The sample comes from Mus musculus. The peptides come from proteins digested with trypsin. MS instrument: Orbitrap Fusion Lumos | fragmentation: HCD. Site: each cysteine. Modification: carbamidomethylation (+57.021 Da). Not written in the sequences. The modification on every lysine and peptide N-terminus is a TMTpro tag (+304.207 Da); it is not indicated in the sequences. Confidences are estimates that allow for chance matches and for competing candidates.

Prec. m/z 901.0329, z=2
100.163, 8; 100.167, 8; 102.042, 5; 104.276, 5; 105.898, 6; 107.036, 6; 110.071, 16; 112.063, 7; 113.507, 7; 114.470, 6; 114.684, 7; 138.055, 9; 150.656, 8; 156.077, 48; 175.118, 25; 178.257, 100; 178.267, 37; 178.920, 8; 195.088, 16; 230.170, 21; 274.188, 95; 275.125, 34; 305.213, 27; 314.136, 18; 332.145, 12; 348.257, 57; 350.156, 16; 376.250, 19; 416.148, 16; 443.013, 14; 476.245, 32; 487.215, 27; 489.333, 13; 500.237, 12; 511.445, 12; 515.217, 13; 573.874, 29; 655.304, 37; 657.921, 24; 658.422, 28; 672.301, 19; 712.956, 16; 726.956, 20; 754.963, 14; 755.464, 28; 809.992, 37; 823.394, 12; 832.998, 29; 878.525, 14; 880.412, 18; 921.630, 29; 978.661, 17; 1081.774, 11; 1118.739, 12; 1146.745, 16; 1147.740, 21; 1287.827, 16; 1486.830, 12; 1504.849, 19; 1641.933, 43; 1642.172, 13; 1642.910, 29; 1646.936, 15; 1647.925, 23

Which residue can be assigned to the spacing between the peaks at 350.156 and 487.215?
The gap amounts to 137.059; the matching residue is histidine (H) at residue mass 137.059.

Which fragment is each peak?
110.071 = H immonium, 156.077 = y1, 275.125 = y2-H2O, 305.213 = cleaved tag, 332.145 = y3-H2O, 348.257 = a1, 350.156 = y3, 376.250 = b1, 487.215 = y4, 489.333 = b2, 500.237 = int(PAHGH), 573.874 = b6(2+), 655.304 = y6, 657.921 = b8(2+), 658.422 = int(KGPA), 754.963 = b10(2+), 823.394 = y8, 880.412 = y9, 921.630 = b3, 978.661 = b4, 1146.745 = b6, 1147.740 = b6 iso1

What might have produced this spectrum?
ALKGPAPAHGHH
Posterior probability: 99%

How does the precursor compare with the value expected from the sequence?
Theoretical m/z = 901.0275, thus error = +6.0 ppm.

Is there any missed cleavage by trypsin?
1: after K3.

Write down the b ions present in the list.
b1, b2, b3, b4, b6, b8 and b10.

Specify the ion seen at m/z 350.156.
The ion y3 accounts for m/z 350.156: the last 3 residues (GHH), charge 1+.